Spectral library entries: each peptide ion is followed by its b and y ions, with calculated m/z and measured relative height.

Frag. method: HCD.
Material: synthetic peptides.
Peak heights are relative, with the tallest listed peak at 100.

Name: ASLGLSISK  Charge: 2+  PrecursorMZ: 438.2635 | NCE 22
147.1128 / 7% [y1]
159.0764 / 33% [b2]
234.1448 / 6% [y2]
272.1605 / 3% [b3]
329.1819 / 8% [b4]
347.2289 / 3% [y3]
359.2289 / 53% [y7++]
402.7449 / 18% [y8++]
434.2609 / 15% [y4]
442.2660 / 2% [b5]
547.3450 / 12% [y5]
604.3665 / 100% [y6]
717.4505 / 62% [y7]
804.4825 / 12% [y8]

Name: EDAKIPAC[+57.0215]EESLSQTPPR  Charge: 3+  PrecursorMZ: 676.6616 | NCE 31
175.1190 / 13% [y1]
185.1159 / 3% [y3++]
245.0768 / 5% [b2]
272.1717 / 11% [y2]
316.1139 / 3% [b3]
369.2245 / 86% [y3]
443.2104 / 1% [b8++]
444.2089 / 11% [b4]
470.2722 / 42% [y4]
507.7317 / 3% [b9++]
557.2930 / 26% [b5]
572.2530 / 4% [b10++]
598.3307 / 31% [y5]
615.7690 / 4% [b11++]
685.3628 / 100% [y6]
725.3828 / 8% [b7]
736.3459 / 5% [y13++]
792.8879 / 1% [y14++]
798.4468 / 22% [y7]
885.4789 / 37% [y8]
1014.5214 / 15% [y9]
1143.5641 / 8% [y10]
1230.5306 / 4% [b11]

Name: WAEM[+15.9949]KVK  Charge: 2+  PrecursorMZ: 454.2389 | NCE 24
147.1128 / 52% [y1]
246.1812 / 15% [y2]
258.1237 / 49% [b2]
325.6807 / 6% [y5++]
361.1993 / 6% [y6++]
387.1663 / 11% [b3]
521.3116 / 19% [y4]
650.3542 / 90% [y5]
662.2966 / 6% [b5]
721.3913 / 100% [y6]
761.3651 / 19% [b6]

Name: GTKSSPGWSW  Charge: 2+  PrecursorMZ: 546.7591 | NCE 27
159.0764 / 8% [b2]
205.0972 / 100% [y1]
287.1714 / 3% [b3]
292.1292 / 81% [y2]
374.2034 / 3% [b4]
401.1981 / 4% [b8++]
444.7141 / 4% [b9++]
461.2354 / 23% [b5]
558.2882 / 3% [b6]
615.3097 / 9% [b7]
632.2827 / 18% [y5]
801.3890 / 43% [b8]
888.4210 / 37% [b9]
934.4418 / 9% [y8]

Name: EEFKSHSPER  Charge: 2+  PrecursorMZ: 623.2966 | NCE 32
175.1190 / 28% [y1]
259.0925 / 28% [b2]
420.7198 / 35% [y7++]
488.2463 / 56% [y4]
494.2540 / 72% [y8++]
558.7753 / 27% [y9++]
625.3052 / 64% [y5]
712.3373 / 100% [y6]
840.4323 / 28% [y7]

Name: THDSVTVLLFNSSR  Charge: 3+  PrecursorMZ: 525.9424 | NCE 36
175.1190 / 62% [y1]
239.1139 / 14% [b2]
262.1510 / 5% [y2]
349.1830 / 13% [y3]
354.1408 / 13% [b3]
441.1729 / 6% [b4]
463.2259 / 40% [y4]
540.2413 / 17% [b5]
610.2944 / 100% [y5]
641.2889 / 25% [b6]
723.3784 / 72% [y6]
740.3574 / 31% [b7]
836.4625 / 21% [y7]
853.4414 / 12% [b8]
935.5309 / 4% [y8]

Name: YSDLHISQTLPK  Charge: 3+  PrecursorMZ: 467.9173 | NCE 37
147.1128 / 18% [y1]
244.1656 / 100% [y2]
251.1026 / 3% [b2]
308.6399 / 1% [b5++]
357.2496 / 5% [y3]
366.1296 / 3% [b3]
458.2973 / 3% [y4]
462.2691 / 12% [y8++]
518.8111 / 2% [y9++]
576.3246 / 1% [y10++]
586.3559 / 2% [y5]
616.2725 / 4% [b5]
619.8406 / 3% [y11++]
673.3879 / 18% [y6]
729.3566 / 2% [b6]
786.4720 / 11% [y7]
816.3887 / 1% [b7]
923.5309 / 4% [y8]
944.4472 / 1% [b8]
1036.6150 / 1% [y9]

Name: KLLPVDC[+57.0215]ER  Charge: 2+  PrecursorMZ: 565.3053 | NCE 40
175.1190 / 21% [y1]
242.1863 / 8% [b2]
304.1616 / 3% [y2]
355.2704 / 12% [b3]
388.1738 / 12% [y6++]
444.7158 / 1% [y7++]
464.1922 / 41% [y3]
579.2191 / 13% [y4]
678.2875 / 12% [y5]
775.3403 / 100% [y6]
888.4244 / 27% [y7]
1001.5084 / 12% [y8]